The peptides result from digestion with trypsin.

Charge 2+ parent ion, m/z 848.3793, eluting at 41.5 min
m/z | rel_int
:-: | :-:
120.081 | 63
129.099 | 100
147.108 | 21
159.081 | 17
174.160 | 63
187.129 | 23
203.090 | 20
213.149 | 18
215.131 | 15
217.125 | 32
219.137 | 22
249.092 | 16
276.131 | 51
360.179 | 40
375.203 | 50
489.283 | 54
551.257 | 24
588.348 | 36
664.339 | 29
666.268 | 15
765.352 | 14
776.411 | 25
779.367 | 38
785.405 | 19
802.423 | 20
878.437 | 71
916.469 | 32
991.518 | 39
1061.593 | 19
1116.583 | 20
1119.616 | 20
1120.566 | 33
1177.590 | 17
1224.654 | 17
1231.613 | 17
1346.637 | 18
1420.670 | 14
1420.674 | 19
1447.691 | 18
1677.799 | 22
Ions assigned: y7 916.469 | y6 802.423 | y9 1116.583 | y6-NH3 785.405 | y11 1346.637 | y12 1447.691 | y10 1231.613 | b2 249.092
Sequences that fit:
1. M[Oxidation]TTDDSINWQELAR [fairly confident, 90%]
Mods: oxidation on M1; Error: -7.6 ppm; Intensity explained: 13%; Backbone bonds with an ion: 6 of 13; Neutral mass: 1694.744 Da